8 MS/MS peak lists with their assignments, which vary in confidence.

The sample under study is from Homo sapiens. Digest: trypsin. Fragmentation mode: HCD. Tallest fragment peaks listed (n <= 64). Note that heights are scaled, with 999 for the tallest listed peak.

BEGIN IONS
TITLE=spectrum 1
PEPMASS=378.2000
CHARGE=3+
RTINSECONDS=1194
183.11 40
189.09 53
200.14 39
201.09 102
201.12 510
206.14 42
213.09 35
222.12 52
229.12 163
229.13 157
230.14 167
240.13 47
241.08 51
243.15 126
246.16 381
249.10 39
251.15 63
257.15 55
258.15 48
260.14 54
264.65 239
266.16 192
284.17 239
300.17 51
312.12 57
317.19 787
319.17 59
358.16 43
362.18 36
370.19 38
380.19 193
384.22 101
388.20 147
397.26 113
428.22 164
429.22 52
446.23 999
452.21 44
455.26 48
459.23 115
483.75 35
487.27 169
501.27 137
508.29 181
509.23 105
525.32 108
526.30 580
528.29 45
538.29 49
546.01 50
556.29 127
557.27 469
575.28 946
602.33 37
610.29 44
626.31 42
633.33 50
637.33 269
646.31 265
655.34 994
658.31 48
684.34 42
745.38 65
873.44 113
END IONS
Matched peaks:
- 246.16: y2 +AR
- 317.19: y3 +A
- 446.23: y4 +E
- 575.28: y5 +E
- 646.31: y6 +A
- 745.38: y7 +V
- 873.44: y8 +Q
- 501.27: y9^2+ +K
- 260.14: b2 +MK
- 388.20: b3 +Q
- 487.27: b4 +V
- 300.17: y3-NH3
- 428.22: y4-H2O
- 557.27: y5-H2O
- 370.19: b3-H2O
- 201.09: int(AE)
Likeliest peptide: MKQVAEEAAR (99%)

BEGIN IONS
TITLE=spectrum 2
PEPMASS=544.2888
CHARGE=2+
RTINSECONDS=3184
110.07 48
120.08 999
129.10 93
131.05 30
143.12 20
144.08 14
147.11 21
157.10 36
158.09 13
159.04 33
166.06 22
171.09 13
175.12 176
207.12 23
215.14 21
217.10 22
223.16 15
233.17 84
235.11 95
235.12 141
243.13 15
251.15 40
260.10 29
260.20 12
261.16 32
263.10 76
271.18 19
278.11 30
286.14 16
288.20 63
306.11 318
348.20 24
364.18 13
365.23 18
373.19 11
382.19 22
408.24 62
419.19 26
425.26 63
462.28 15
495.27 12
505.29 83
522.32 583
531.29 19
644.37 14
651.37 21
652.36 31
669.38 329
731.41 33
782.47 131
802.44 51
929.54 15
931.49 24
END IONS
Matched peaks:
- 175.12: y1 +R
- 288.20: y2 +L
- 425.26: y3 +H
- 522.32: y4 +P
- 669.38: y5 +F
- 782.47: y6 +L
- 929.54: y7 +F
- 159.04: b1 +(+43.01)-D
- 306.11: b2 +F
- 419.19: b3 +L
- 158.09: y1-NH3
- 271.18: y2-NH3
- 408.24: y3-NH3
- 505.29: y4-NH3
- 652.36: y5-NH3
- 131.05: a1
- 278.11: a2
- 207.12: int(PH-CO)
- 223.16: int(HL-CO)
- 233.17: int(FL-CO)
- 235.12: int(PH)
- 251.15: int(HL)
- 261.16: int(FL)
- 348.20: int(PHL)
- 382.19: int(FPH)
- 495.27: int(LFPH)
- 110.07: H immonium
- 120.08: F immonium
Likeliest peptide: (+43.01)-DFLFPHLR (99%)

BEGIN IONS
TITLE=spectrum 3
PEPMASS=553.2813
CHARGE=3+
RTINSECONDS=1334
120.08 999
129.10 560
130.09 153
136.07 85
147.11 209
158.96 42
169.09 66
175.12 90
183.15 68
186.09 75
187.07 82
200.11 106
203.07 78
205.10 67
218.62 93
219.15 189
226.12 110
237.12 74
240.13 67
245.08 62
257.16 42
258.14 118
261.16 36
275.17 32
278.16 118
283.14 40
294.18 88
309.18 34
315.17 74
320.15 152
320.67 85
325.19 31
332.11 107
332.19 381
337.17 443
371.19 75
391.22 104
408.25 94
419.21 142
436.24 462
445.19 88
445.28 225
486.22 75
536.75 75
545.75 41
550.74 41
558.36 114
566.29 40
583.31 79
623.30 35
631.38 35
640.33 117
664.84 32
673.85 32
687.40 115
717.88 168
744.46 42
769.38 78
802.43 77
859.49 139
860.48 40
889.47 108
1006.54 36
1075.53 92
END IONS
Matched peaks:
- 147.11: y1 +K
- 275.17: y2 +Q
- 332.19: y3 +G
- 445.28: y4 +I
- 558.36: y5 +L
- 687.40: y6 +E
- 802.43: y7 +D
- 889.47: y8 +S
- 1075.53: y10 +GE
- 200.11: b1 +(+43.01)-R
- 337.17: b2 +H
- 169.09: b2^2+
- 436.24: b3 +V
- 218.62: b3^2+
- 583.31: b4 +F
- 640.33: b5 +G
- 320.67: b5^2+
- 769.38: b6 +E
- 486.22: b8^2+ +SD
- 550.74: b9^2+ +E
- 129.10: y1-H2O
- 130.09: y1-NH3
- 257.16: y2-H2O
- 258.14: y2-NH3
- 315.17: y3-NH3
- 320.15: b2-NH3
- 419.21: b3-NH3
- 566.29: b4-NH3
- 623.30: b5-NH3
- 309.18: a2
- 408.25: a3
- 186.09: int(GQ)
- 187.07: int(GE)
- 203.07: int(SD)
- 205.10: int(FG)
- 245.08: int(DE)
- 332.11: int(ESD)
- 445.19: int(SDEL)
- 120.08: F immonium
Likeliest peptide: (+43.01)-RHVFGESDELIGQK (99%)

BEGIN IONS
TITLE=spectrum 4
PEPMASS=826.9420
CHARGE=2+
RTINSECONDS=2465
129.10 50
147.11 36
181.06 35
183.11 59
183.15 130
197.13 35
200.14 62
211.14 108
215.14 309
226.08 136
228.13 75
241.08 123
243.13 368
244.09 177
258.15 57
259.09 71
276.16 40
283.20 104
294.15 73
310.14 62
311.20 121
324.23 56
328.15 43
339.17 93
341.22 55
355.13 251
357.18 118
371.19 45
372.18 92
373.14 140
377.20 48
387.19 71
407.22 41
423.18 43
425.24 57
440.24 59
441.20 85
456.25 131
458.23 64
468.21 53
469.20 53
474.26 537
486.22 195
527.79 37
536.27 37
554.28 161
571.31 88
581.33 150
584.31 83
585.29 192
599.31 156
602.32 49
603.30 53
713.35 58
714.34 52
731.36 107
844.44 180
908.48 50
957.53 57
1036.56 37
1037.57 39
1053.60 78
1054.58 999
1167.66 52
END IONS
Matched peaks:
- 147.11: y1 +K
- 276.16: y2 +E
- 377.20: y3 +T
- 474.26: y4 +P
- 602.32: y5 +Q
- 731.36: y6 +Q(+0.98)
- 844.44: y7 +L
- 957.53: y8 +I
- 1054.58: y9 +P
- 527.79: y9^2+
- 1167.66: y10 +L
- 243.13: b2 +LE
- 372.18: b3 +E
- 486.22: b4 +N
- 599.31: b5 +L
- 129.10: y1-H2O
- 258.15: y2-H2O
- 456.25: y4-H2O
- 584.31: y5-H2O
- 585.29: y5-NH3
- 713.35: y6-H2O
- 714.34: y6-NH3
- 1036.56: y9-H2O
- 468.21: b4-H2O
- 469.20: b4-NH3
- 215.14: a2
- 458.23: a4
- 571.31: a5
- 183.15: int(LP-CO)
- 200.14: int(NL-CO)
- 211.14: int(LP)
- 226.08: int(EN-H2O)
- 228.13: int(NL)
- 241.08: int(EE-H2O)
- 244.09: int(EN)
- 259.09: int(EE)
- 310.14: int(PTE-H2O)
- 324.23: int(LPI)
- 328.15: int(PTE)
- 339.17: int(ENL-H2O)
- 355.13: int(EEN-H2O)
- 357.18: int(ENL)
- 371.19: int(LQ(+0.98)Q)
- 373.14: int(EEN)
- 581.33: int(PILQ(+0.98)Q)
- 1037.57: y9-H2O M+1
Likeliest peptide: LEENLPILQ(+0.98)QPTEK (80%) or LEENLPILQQ(+0.98)PTEK (15%)
Positional isomers that this scan does not fully resolve.

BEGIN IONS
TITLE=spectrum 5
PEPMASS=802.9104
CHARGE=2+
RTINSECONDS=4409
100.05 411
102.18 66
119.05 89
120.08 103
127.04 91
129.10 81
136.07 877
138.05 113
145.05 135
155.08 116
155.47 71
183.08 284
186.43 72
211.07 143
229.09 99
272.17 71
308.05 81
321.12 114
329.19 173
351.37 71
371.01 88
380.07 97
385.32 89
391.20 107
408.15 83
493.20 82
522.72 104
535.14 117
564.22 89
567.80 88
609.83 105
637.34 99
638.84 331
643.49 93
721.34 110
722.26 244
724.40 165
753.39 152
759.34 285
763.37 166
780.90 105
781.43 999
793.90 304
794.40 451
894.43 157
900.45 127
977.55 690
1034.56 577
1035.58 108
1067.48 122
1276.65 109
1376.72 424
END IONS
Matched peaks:
- 272.17: y2 +PR
- 329.19: y3 +G
- 724.40: y8
- 781.43: y9 +G
- 977.55: y11 +PV
- 1034.56: y12 +G
- 609.83: y14^2+ +PS
- 1376.72: y16 +TG
- 753.39: y17^2+ +E
- 211.07: b2-H2O
- 793.90: prec-H2O^2+
- 155.08: int(GP)
- 794.40: prec-H2O^2+ M+1
Likeliest peptide: (+42.01)-GETGPSGPVGPAGAVGPR (90%)

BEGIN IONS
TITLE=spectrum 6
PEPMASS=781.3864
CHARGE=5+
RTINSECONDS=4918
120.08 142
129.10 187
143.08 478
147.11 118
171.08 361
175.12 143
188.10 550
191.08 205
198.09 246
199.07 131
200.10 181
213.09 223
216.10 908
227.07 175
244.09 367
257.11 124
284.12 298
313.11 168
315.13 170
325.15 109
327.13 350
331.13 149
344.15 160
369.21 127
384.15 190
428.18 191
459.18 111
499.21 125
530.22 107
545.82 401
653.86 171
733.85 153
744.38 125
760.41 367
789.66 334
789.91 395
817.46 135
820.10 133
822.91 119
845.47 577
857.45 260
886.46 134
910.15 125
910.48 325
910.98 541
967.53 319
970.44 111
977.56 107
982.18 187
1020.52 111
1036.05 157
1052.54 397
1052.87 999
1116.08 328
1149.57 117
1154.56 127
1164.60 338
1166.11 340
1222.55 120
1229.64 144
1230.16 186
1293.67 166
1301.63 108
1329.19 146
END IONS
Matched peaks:
- 175.12: y1 +R
- 545.82: y9^2+
- 653.86: y11^2+ +TD
- 760.41: y13^2+ +NV
- 845.47: y15^2+ +GI
- 910.98: y16^2+ +M
- 967.53: y17^2+ +L
- 1036.05: y18^2+ +H
- 1116.08: y19^2+ +C(+57.02)
- 744.38: y19^3+
- 1229.64: y21^2+ +KV
- 820.10: y21^3+
- 1293.67: y22^2+ +Q
- 1329.19: y23^2+ +A
- 886.46: y23^3+
- 910.15: y24^3+ +A
- 1052.54: y28^3+
- 216.10: b2 +NT
- 331.13: b3 +D
- 459.18: b4 +Q
- 530.22: b5 +A
- 198.09: b2-H2O
- 199.07: b2-NH3
- 313.11: b3-H2O
- 188.10: a2
- 1301.63: prec^3+
- 143.08: int(AA)
- 200.10: int(QA)
- 213.09: int(PD)
- 244.09: int(DQ)
- 315.13: int(DQA)
- 327.13: int(PDN)
- 428.18: int(PDNT)
- 499.21: int(PDNTA)
- 120.08: F immonium
- 910.48: y24^3+ M+1
- 1052.87: y28^3+ M+1
Likeliest peptide: NTDQASMPDNTAAQKVC(+57.02)HLMGINVTDFTRSILTPR (99%)

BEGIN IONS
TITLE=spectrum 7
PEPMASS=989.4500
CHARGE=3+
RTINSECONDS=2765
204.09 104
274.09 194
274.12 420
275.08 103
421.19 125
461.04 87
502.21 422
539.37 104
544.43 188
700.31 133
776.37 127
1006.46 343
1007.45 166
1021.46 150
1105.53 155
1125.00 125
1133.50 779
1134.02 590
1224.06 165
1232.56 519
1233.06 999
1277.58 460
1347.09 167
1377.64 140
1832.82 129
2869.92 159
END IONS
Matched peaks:
- 421.19: y3 +C(+57.02)NK
- 776.37: y6 +NQI
- 1006.46: y8 +TE
- 1105.53: y9 +V
- 1277.58: y11 +GD
- 1232.56: y22^2+
- 274.12: b2 +LC(+57.02)
- 502.21: b4 +NN
- 700.31: b6 +PT
- 1125.00: y20-NH3^2+
- 1224.06: y22-NH3^2+
- 275.08: int(C(+57.02)N)
- 1233.06: y22^2+ M+1
Likeliest peptide: LC(+57.02)NNPTPQFGGKDC(+57.02)VGDVTENQIC(+57.02)NK selected as M+1 (65%) or LC(+57.02)NNPTPQ(+0.98)FGGKDC(+57.02)VGDVTENQIC(+57.02)NK (25%)
The 1 Da shift has two readings: isotope or deamidation.

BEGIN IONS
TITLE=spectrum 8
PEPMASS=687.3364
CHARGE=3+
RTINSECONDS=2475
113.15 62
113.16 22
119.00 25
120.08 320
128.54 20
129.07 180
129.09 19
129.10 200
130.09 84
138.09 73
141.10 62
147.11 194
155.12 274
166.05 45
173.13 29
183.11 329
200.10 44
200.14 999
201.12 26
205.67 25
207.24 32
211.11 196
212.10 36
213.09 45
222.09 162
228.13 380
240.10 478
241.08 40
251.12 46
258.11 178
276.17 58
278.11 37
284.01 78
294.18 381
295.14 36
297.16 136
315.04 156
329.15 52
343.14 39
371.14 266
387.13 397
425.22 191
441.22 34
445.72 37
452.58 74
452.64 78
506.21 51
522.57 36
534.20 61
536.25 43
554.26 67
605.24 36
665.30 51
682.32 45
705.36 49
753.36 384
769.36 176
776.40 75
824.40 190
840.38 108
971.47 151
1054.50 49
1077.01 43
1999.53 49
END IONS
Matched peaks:
- 147.11: y1 +K
- 294.18: y2 +F
- 425.22: y3 +M
- 554.26: y4 +E
- 753.36: y6 +AQ
- 824.40: y7 +A
- 971.47: y8 +F
- 228.13: b2 +NL
- 129.10: y1-H2O
- 130.09: y1-NH3
- 276.17: y2-H2O
- 536.25: y4-H2O
- 665.30: y5-NH3
- 1054.50: y9-CH4SO
- 211.11: b2-NH3
- 297.16: b3-H2O
- 200.14: a2
- 173.13: int(LS-CO)
- 183.11: int(LS-H2O)
- 200.10: int(AQ)
- 201.12: int(LS)
- 240.10: int(EQ-H2O)
- 258.11: int(EQ)
- 329.15: int(AQE)
- 120.08: F immonium
Likeliest peptide: NLSLTREQM(+15.99)FAAQEMFK (99%)